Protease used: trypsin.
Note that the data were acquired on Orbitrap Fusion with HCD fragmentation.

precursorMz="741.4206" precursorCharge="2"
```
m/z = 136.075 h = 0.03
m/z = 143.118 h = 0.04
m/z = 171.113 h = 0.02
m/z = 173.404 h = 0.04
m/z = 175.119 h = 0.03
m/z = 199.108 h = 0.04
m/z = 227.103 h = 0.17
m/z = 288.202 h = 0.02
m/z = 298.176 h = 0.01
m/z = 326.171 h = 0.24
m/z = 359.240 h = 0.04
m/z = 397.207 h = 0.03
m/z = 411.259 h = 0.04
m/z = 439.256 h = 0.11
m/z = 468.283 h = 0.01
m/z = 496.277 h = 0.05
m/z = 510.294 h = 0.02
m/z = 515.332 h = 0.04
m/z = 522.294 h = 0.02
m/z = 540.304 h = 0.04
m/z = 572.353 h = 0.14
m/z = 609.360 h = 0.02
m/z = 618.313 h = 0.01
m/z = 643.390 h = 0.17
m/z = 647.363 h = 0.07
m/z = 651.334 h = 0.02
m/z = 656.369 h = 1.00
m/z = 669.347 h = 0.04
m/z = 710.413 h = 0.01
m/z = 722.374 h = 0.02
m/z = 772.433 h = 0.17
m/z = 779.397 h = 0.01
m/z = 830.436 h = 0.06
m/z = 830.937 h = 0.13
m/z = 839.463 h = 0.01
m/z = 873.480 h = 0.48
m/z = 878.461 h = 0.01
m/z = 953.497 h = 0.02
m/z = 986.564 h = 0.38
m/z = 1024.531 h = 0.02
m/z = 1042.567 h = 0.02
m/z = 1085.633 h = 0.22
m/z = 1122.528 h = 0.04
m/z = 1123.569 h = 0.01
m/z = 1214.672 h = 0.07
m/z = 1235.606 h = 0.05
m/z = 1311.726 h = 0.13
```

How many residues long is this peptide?
It contains 15 residues.

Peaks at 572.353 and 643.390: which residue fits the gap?
The gap comes to 71.037. The residue that fits is alanine (A), residue mass 71.037.

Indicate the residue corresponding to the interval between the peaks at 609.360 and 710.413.
Gap 101.053: threonine (T), residue mass 101.048.

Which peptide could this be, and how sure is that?
AVPEVITEAGGVAIR (very high)

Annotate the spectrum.
a2 143.118
b2 171.113
y1 175.119
int PE-CO 199.108
int PE 227.103
y2 288.202
int VPE 326.171
y3 359.240
b4 397.207
int PEVI 439.256
a5 468.283
b5 496.277
y5 515.332
int PEVIT 540.304
y6 572.353
b6 609.360
y7 643.390
y13-H2O^2+ 647.363
y13^2+ 656.369
int PEVITE 669.347
b7 710.413
y8 772.433
y9 873.480
y10 986.564
b11 1024.531
y11 1085.633
y12 1214.672
y13 1311.726

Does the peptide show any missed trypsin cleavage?
No site was missed.

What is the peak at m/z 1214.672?
m/z 1214.672: y12, the last 12 residues (EVITEAGGVAIR), charge 1+.

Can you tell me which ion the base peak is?
The peak at m/z 656.369 belongs to y13^2+, i.e. the last 13 residues (PEVITEAGGVAIR), charge 2+.